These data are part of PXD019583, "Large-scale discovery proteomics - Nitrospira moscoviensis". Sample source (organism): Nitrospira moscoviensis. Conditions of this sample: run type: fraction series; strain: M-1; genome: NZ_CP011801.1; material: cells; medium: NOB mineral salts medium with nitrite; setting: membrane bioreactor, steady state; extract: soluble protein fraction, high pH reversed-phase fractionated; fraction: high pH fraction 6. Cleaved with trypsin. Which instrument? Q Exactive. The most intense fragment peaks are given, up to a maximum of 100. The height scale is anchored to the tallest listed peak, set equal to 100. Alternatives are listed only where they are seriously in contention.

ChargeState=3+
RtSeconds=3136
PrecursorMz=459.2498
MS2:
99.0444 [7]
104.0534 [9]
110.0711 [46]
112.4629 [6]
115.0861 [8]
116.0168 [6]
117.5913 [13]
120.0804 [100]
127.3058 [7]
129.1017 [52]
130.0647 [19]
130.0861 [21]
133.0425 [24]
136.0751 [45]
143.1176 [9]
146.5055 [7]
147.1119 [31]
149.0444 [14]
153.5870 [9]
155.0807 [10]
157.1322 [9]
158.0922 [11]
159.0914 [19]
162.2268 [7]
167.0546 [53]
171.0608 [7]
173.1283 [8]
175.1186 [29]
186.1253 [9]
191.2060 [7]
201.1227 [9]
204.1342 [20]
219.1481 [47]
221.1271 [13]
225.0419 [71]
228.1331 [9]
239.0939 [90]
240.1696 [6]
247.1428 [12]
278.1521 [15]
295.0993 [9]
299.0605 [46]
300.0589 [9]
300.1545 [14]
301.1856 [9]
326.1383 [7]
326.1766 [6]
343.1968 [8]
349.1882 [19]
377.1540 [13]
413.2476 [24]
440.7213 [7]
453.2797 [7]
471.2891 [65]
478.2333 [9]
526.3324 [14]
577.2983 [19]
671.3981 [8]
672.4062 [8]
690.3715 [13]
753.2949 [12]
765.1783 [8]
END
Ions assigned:
* 147.1119 = y1
* 278.1521 = y2
* 349.1882 = y3
* 478.2333 = y4
* 577.2983 = y5
* 186.1253 = b2
* 413.2476 = b4
* 526.3324 = b5
* 129.1017 = y1-H2O
* 130.0861 = y1-NH3
* 104.0534 = Imm-M
* 133.0425 = Imm-C(cam)
Candidate peptides: {"KGQVLC(+57.02)IVEAMK": "90%"}
Formula: C59H106N16O17S2; Calculated mass: 1374.7363 Da; Precursor mass error: -6.4 ppm; Explained intensity: 20%; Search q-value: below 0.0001; Source protein: Biotin carboxyl carrier protein of acetyl-CoA carboxylase (accB, A0A0K2GC14); Species: Nitrospira moscoviensis; Order not shown by the fragments: K1-G2, Q3-V4, C6-I7